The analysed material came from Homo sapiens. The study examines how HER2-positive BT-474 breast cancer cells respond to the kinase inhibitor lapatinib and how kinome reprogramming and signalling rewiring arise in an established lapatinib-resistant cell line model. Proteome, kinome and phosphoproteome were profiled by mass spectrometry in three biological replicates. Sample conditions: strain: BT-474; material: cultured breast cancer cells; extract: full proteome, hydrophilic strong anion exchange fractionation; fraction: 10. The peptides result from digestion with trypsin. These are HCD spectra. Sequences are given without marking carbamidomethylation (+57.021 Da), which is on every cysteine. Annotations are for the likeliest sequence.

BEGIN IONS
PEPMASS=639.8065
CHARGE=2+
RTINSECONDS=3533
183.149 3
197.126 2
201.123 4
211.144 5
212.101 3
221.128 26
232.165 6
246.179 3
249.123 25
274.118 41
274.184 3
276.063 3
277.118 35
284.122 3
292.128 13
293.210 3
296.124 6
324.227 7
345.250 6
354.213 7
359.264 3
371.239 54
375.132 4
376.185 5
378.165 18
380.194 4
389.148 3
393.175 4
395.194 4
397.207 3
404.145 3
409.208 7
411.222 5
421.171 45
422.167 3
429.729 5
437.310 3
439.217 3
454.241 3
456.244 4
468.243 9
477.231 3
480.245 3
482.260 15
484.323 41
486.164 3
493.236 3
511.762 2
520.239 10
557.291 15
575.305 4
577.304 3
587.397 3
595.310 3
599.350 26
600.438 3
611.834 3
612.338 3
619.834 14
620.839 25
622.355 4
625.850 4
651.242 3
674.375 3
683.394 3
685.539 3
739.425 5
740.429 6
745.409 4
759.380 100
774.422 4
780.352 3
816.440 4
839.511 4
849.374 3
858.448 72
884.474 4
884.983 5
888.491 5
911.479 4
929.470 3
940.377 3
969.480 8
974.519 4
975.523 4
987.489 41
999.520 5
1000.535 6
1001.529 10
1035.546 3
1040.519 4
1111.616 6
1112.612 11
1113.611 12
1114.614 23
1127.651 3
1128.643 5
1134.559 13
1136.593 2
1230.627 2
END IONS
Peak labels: 183.149 LP-CO internal | 197.126 PV internal | 211.144 LP internal | 249.123 FE-CO internal | 274.118 b2-H2O | 274.184 y2 | 276.063 CD internal | 277.118 FE internal | 292.128 b2 | 354.213 y3-NH3 | 371.239 y3 | 375.132 VCD internal | 376.185 FEV internal | 380.194 y6^2 | 389.148 EVC internal | 393.175 a3 | 421.171 b3 | 429.729 y7^2 | 484.323 y4 | 520.239 b4 | 599.350 y5 | 759.380 y6 | 858.448 y7 | 969.480 y8-H2O | 987.489 y8 | 1134.559 y9
First choice: (+43.01)-TFEVCDLPVR - high
Modifications: carbamylation on the N-terminus
Calculated mass: 1277.6074 Da
Backbone bonds with an ion: 8 of 9
Protein's organism: Homo sapiens
Neutral mass: 1277.598 Da